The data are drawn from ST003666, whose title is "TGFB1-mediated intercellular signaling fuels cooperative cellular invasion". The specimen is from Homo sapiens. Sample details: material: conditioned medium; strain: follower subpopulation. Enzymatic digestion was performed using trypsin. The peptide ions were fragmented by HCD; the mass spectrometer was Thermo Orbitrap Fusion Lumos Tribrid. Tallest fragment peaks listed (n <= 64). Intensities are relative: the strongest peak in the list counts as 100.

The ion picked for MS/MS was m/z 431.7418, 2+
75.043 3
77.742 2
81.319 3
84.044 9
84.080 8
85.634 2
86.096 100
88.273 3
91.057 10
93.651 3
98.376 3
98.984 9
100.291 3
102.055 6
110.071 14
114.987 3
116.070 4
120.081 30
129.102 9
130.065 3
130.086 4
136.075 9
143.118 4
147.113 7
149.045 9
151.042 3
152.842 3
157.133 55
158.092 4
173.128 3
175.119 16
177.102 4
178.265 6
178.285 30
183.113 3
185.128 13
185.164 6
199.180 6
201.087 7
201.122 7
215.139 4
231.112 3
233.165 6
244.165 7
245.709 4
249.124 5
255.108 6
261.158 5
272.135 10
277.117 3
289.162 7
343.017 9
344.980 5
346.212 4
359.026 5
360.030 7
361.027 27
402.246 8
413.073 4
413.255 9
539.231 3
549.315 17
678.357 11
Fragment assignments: 175.119 -> y1, 289.162 -> y2, 402.246 -> y3, 549.315 -> y4, 678.357 -> y5, 185.128 -> b2, 158.092 -> y1-NH3, 272.135 -> y2-NH3, 157.133 -> a2, 233.165 -> internal FL-CO, 249.124 -> internal EF-CO, 261.158 -> internal FL, 277.117 -> internal EF, 84.044 -> imm. E-H2O, 86.096 -> imm. L/I, 102.055 -> imm. E, 120.081 -> imm. F
Sequences that fit:
1. ALEFLNR (85%)
2. IAEFLNR (10%)
The fragments do not clearly separate these candidates.
Mods: none | Molecular formula: C39H63N11O11 | Error: -2.1 ppm | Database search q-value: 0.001 | Precursor neutral mass: 861.469 Da | Order taken from the database: A1-L2